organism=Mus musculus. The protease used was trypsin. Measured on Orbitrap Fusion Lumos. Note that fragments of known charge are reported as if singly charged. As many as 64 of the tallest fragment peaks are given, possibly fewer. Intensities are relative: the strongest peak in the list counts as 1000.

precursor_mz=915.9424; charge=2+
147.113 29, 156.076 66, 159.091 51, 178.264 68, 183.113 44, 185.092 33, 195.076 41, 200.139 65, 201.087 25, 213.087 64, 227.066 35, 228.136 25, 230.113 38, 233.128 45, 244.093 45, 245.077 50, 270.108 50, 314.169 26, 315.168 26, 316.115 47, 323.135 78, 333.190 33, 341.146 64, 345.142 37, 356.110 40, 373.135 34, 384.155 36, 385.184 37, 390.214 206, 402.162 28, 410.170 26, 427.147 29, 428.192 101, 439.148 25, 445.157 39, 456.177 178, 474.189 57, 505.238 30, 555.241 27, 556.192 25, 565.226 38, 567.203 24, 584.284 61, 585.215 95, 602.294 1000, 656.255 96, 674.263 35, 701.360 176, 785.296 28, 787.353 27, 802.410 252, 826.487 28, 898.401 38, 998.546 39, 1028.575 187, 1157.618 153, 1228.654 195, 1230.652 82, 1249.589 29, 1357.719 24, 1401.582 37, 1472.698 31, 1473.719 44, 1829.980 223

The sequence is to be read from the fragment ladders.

A precursor at m/z 915.9424 with charge 2+ means a neutral mass of 1829.870 Da.

The y ions, taken from the C-terminus, build up from water plus a proton (19.018):
y1 147.113: +128.095 = K
y2 333.190: +186.077 = W
y3 390.214: +57.024 = G
y4 505.238: +115.024 = D
y5 602.294: +97.056 = P
y6 701.360: +99.066 = V
y7 802.410: +101.050 = T
y9 1028.575: +226.165 = a mass that would fit L/I + L/I
y10 1157.618: +129.043 = E
y11 1228.654: +71.036 = A
Step from the last y ion to MH+: 602.22 = an unassigned stretch

b series, N-terminal residue first, counted from a proton (1.007):
b 474.189: +473.182 = an unassigned stretch
b 674.263: +200.074 = a gap, perhaps A + E

b 474.189 plus y 1228.654 differs from the neutral mass plus two protons by 129.04 = E

What the steps support is (473.182 Da)EAE(226.165 Da)TVPDGWK; they leave the rest open.

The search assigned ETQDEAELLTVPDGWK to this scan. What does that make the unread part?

Gap 473.182 -> ETQD (473.176)
Gap 226.165 -> LL (226.168)
Calculated mass 1829.868 Da; observed 1829.870 Da.

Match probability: 0.99
Matched peaks: 602.294 is y5; 802.410 is y7; 390.214 is y3; 1228.654 is y11; 1028.575 is y9; 456.177 is b4-18; 701.360 is y6; 1157.618 is y10; 656.255 is b6-18; 585.215 is b5-18; 213.087 is b2-18; 341.146 is b3-18; 584.284 is y5-18; 474.189 is b4; 159.091 is imm. W; 270.108 is internal PDG; 245.077 is internal DE; 316.115 is internal DEA; 244.093 is internal QD; 445.157 is internal DEAE; 230.113 is internal TQ; 345.142 is internal TQD; 227.066 is internal DE-18; 674.263 is b6; 373.135 is internal QDE; 333.190 is y2; 505.238 is y4; 147.113 is y1; 785.296 is b7-18; 314.169 is internal AEL; 201.087 is internal EA